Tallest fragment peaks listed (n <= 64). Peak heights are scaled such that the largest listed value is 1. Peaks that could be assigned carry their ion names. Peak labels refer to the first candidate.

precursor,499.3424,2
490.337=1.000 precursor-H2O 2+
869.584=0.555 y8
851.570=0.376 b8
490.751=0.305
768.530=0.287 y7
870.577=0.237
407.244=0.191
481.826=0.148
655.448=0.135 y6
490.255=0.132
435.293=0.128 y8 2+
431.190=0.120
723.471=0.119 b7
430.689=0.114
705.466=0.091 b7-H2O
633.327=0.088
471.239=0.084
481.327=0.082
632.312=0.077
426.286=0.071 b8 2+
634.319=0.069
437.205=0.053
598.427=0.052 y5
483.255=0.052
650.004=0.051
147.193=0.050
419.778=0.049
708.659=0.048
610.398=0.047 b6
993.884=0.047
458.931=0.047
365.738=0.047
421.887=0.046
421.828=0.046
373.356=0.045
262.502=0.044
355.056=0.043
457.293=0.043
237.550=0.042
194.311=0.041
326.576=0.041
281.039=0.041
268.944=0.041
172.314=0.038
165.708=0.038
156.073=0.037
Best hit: KTLGPILKK
Est. probability: 99%
Modifications: none
Molecular formula: C47H88N12O11
Monoisotopic mass: 996.6696 Da
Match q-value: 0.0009
From protein: Interferon-related developmental regulator 1 (IFRD1, O00458)
Residues: 167-175
Precursor neutral mass: 996.670 Da
Stretches of unproven order: P5-I6

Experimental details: The biological source of the sample is Homo sapiens. Sample details: material: peripheral blood mononuclear cells; clinical group: acute myeloid leukemia; extract: HLA-bound peptides (immunoprecipitation). Note that the peptides were measured with no protease digestion. Precursor fragmentation: CID.